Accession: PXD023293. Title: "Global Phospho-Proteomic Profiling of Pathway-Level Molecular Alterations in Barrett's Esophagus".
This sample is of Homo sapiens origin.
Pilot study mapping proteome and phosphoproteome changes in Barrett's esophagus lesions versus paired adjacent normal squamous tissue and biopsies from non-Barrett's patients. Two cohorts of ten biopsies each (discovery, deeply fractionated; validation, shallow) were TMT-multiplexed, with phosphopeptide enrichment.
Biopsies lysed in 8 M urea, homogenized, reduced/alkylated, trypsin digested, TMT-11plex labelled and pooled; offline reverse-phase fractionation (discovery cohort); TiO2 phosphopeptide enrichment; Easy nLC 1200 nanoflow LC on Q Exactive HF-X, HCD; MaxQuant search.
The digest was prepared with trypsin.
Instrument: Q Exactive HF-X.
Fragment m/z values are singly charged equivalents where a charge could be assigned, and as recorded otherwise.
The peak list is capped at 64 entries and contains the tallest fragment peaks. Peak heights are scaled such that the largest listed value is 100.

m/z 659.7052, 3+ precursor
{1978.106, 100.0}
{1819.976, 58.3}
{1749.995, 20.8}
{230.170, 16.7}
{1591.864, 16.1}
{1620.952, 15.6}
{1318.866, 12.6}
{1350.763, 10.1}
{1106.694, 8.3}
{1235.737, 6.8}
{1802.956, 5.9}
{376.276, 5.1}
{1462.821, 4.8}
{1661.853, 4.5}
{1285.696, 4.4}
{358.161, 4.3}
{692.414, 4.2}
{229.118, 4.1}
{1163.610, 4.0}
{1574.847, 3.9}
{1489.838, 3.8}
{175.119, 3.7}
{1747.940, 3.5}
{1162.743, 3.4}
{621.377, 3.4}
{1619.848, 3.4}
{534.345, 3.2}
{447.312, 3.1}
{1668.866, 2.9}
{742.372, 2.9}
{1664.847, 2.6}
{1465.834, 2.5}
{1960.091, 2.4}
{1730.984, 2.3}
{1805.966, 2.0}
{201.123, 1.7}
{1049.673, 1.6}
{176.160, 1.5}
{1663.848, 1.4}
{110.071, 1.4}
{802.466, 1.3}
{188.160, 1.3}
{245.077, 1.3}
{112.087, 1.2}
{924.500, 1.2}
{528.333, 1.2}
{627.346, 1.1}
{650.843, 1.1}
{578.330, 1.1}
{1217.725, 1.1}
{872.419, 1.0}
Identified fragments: 376.28 y1; 447.31 y2; 534.35 y3; 621.38 y4; 692.41 y5; 1049.67 y6; 1106.69 y7; 1235.74 y8; 1350.76 y9; 229.12 b2; 358.16 b3; 627.35 b5; 742.37 b6; 1285.70 b9; 1217.73 y8-H2O; 1489.84 y10-NH3; 1730.98 y12-H2O; 201.12 a2; 112.09 R-NH3 immonium; 230.17 intact tag
Hits:
- LDELRDEGK(tmt)ASSAK(tmt) [near certain]
Mods: a TMT 6/10/11-plex tag on K9 and a TMT 6/10/11-plex tag on K14
Formula: C78[13C]8H147N21[15N]2O29
Calculated monoisotopic mass: 1976.0944 Da
Share of listed intensity explained: 24%
Backbone bonds with an ion: 11 of 13
From protein: Albumin (ALB, P02768)
Organism: Homo sapiens
Precursor neutral mass: 1976.094 Da
Residues the ladder does not order: L1-D2, L4-R5